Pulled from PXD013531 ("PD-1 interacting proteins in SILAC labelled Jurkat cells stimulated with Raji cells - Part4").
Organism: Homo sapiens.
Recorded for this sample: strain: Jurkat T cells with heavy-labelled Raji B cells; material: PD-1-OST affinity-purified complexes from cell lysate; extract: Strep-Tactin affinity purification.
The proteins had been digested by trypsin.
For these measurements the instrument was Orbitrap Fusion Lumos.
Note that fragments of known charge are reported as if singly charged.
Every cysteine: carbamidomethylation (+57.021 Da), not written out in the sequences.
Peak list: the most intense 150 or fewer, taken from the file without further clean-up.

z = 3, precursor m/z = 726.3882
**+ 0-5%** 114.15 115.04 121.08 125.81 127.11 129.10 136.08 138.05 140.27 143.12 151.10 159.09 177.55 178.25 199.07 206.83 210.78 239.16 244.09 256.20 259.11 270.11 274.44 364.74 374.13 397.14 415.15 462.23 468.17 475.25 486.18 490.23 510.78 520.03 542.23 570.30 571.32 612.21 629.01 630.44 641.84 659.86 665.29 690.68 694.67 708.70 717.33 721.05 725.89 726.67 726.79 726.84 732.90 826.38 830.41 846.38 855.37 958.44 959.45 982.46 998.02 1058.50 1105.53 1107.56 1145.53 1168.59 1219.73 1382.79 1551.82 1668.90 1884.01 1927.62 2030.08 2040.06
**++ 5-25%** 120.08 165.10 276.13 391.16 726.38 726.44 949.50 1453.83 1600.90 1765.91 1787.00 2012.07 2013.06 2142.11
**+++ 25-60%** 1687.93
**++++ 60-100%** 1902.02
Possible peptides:
1) FQDVSFAYPNR[+10.0083]PDR[+10.0083]PVLK[+8.0142] (prob. 99%)
PTMs: a heavy SILAC label on R11, a heavy SILAC label on R14 and a heavy SILAC label on K18; Error: +0.2 ppm; Matched intensity: 69%; Bonds covered: 9 of 17; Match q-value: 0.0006; Taxon: Homo sapiens; Neutral mass: 2176.143 Da
Fragment assignments: 1902.02 y16, 1687.93 y14, 1787.00 y15, 2013.06 y17-NH3, 120.08 immonium F, 276.13 b2, 1600.90 y13, 391.16 b3, 2012.07 y17-H2O, 1453.83 y12, 2030.08 y17, 1884.01 y16-H2O, 1382.79 y11, 1219.73 y10, 259.11 b2-NH3, 630.44 y5, 136.08 immonium Y, 462.23 a4, 121.08 immonium F M+1, 244.09 int(QD), 490.23 b4, 374.13 b3-NH3